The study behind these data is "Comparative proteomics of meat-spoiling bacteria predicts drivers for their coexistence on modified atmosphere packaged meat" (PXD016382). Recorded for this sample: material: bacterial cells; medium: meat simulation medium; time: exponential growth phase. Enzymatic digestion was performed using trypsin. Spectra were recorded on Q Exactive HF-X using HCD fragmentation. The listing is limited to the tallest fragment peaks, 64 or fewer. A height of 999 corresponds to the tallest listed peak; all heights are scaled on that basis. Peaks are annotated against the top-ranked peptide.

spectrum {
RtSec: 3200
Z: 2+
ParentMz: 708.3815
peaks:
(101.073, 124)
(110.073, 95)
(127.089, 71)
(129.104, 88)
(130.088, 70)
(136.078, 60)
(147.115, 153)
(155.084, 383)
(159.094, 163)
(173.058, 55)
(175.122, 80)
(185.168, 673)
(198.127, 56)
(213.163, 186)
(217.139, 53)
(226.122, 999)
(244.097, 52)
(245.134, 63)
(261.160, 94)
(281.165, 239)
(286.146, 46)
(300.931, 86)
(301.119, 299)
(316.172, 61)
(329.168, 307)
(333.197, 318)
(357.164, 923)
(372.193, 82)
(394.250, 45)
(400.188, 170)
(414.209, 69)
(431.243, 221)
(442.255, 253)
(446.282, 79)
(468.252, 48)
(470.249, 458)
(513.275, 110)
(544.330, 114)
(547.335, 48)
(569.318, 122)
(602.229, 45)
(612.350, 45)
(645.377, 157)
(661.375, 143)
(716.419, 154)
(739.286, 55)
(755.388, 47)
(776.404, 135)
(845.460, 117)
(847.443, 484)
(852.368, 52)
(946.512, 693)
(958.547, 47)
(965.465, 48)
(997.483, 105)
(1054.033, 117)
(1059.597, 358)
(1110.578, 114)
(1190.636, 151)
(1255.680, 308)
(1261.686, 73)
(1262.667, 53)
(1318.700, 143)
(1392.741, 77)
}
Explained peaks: y1 +K at 147.115, y2 +W at 333.197, y3 +L at 446.282, y4 +T at 547.335, y5 +N at 661.375, y6 +D at 776.404, y7 +A at 847.443, y8 +V at 946.512, y9 +I at 1059.597, y10 +M at 1190.636, y11 +A at 1261.686, y12 +G at 1318.700, b2 +PG at 155.084, b3 +A at 226.122, b4 +M at 357.164, b5 +I at 470.249, b6 +V at 569.318, b8 +AD at 755.388, y1-H2O at 129.104, y1-NH3 at 130.088, y2-NH3 at 316.172, a2 at 127.089, a3 at 198.127, a4 at 329.168, a5 at 442.255, IV-CO internal at 185.168, IV internal at 213.163, MI-CO internal at 217.139, MI internal at 245.134, VAD internal at 286.146, ADN internal at 301.119, VADN internal at 400.188, immonium W at 159.094
Ranked matches:
1. PGAMIVADNTLWK (prob. 0.99)
Molecular formula: C64H102N16O18S | Monoisotopic mass: 1414.7279 Da | Mass error: +14.5 ppm | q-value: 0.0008 | Neutral mass: 1414.748 Da | Order taken from the database: none